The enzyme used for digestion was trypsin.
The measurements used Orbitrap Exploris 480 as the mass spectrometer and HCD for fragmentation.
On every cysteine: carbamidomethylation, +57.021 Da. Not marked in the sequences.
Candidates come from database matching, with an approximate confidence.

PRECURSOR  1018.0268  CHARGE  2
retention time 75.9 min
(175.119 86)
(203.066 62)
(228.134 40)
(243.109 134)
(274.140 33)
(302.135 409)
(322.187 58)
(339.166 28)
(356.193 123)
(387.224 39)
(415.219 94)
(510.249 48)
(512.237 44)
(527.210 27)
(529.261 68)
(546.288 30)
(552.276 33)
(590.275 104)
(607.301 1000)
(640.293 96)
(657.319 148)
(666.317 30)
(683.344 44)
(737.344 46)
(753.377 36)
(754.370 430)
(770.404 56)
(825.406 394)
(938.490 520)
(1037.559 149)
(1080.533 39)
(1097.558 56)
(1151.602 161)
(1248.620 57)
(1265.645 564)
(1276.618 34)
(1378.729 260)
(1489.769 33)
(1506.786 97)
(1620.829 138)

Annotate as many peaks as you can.
y1 +R (175.119); y2 +F (322.187); y4 +GM (510.249); y5 +P (607.301); y6 +F (754.370); y7 +A (825.406); y8 +L (938.490); y9 +V (1037.559); y10 +N (1151.602); y11 +N (1265.645); y12 +I (1378.729); y13 +Q (1506.786); y14 +N (1620.829); b2 +SD (203.066); b3 +V (302.135); b4 +I (415.219); b5 +N (529.261); b6 +Q (657.319); b7 +I (770.404); b10 +NNV (1097.558); y5-NH3 (590.275); y6-NH3 (737.344); y11-NH3 (1248.620); y13-NH3 (1489.769); b5-NH3 (512.237); b6-NH3 (640.293); b7-NH3 (753.377); b10-NH3 (1080.533); a3 (274.140); a4 (387.224); internal-IN (228.134); internal-NQ (243.109); internal-INQ (356.193)

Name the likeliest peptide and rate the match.
SDVINQINNVLAFPGMFR
ID confidence: very high, 99%
Runners-up: nothing close